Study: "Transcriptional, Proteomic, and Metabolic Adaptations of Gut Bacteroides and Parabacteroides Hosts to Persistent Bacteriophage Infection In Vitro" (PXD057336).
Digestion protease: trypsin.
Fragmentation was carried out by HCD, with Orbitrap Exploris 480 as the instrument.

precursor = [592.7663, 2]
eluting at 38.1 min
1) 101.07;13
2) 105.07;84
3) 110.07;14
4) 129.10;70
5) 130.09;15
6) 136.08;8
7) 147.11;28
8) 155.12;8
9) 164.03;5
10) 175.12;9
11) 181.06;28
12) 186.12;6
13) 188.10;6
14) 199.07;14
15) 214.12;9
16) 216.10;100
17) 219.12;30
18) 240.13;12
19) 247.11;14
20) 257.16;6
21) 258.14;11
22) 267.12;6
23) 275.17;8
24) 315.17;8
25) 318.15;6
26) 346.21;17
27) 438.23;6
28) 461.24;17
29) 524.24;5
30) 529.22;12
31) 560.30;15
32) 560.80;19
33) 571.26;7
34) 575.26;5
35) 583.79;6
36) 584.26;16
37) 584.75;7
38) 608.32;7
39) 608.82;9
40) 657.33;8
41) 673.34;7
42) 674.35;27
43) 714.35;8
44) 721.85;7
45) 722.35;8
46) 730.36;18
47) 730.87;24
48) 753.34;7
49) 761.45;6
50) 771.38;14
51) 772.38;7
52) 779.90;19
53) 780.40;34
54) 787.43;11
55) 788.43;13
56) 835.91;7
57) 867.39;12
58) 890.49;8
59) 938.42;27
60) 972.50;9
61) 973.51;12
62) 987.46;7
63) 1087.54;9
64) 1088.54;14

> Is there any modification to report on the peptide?
Yes, it carries oxidation on M1.

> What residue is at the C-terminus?
Lysine, symbol K.

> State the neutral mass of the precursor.
Computed: 1183.518 Da. Method: (m/z − 1.00728) × 2.

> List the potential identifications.
1. M[+15.9949]VANAEDAGYK [0.99]

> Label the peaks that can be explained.
y1-H2O+ (129.10) | y1-NH3+ (130.09) | immonium Y (136.08) | y1+ (147.11) | a2+ (219.12) | b2+ (247.11) | b3+ (318.15) | y4+ (438.23) | y7+ (753.34) | y8+ (867.39) | y9+ (938.42)

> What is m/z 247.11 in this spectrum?
The signal at m/z 247.11 is annotated b2+: the first 2 residues (MV), charge 1+.